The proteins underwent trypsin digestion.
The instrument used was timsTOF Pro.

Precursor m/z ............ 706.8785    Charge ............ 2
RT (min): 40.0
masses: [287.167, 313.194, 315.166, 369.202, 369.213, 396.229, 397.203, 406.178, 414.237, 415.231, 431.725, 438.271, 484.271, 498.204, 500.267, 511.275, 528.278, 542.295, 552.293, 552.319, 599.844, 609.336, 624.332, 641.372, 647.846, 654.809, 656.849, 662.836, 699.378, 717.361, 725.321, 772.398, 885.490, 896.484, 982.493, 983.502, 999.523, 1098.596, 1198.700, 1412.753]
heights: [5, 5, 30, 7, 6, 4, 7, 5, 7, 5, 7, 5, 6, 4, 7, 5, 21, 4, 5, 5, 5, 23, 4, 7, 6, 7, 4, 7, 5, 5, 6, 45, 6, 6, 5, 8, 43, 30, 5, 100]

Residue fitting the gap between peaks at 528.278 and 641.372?
Taking the difference yields 113.094, in agreement with leucine or isoleucine (L/I), residue mass 113.084.

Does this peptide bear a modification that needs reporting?
No, none.

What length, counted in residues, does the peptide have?
A total of 12 residues.

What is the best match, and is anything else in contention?
  TNVVNIYGNYKK 0.99

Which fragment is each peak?
287.17  a(3)
315.17  b(3)
396.23  b(4)-H2O
397.20  b(4)-NH3
414.24  b(4)
438.27  y(3)
500.27  y(8)(2+)
528.28  b(5)
552.32  y(4)
609.34  y(5)
624.33  b(6)-NH3
641.37  b(6)
647.85  y(11)-NH3(2+)
772.40  y(6)
885.49  y(7)
982.49  y(8)-NH3
999.52  y(8)
1098.60  y(9)
1412.75  parent

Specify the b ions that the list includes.
b3, b4, b5 and b6.